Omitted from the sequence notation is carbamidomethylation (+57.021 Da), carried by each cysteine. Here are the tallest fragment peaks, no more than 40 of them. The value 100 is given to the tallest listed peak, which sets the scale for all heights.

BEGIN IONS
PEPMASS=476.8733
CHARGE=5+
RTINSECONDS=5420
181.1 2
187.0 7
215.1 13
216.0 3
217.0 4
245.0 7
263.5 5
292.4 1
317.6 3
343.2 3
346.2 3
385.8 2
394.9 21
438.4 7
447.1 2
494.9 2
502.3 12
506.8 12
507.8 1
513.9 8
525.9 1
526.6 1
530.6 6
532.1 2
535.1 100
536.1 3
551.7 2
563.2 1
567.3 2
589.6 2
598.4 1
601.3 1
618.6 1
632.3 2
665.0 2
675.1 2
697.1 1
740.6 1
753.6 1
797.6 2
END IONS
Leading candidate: DELEKLNPLKLVLSPGPGHPAR
Confidence: 99%
Modifications: none | Precursor mass error: +1.1 ppm | Intensity explained: 23% | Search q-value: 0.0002 | Measured neutral mass: 2379.330 Da | Order not shown by the fragments: D1-E2, L3-E4, K5-N7, P8-L13, P17-H19, P20-R22
Peak labels: 394.9: y8++ | 513.9: y15+++ | 438.4: y9++ | 245.0: b2 | 217.0: a2 | 346.2: y7++ | 317.6: y6++ | 343.2: y3 | 632.3: y18+++

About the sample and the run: This one is from Schizosaccharomyces pombe OY26. Sample details: strain: oy26; material: whole cell lysate; extract: in-gel digest with AspN. The proteins had been digested by Asp-N. Peptides were fragmented with CID and the spectra were recorded on LTQ Orbitrap Elite. Fragment tolerance: 0.5 m/z.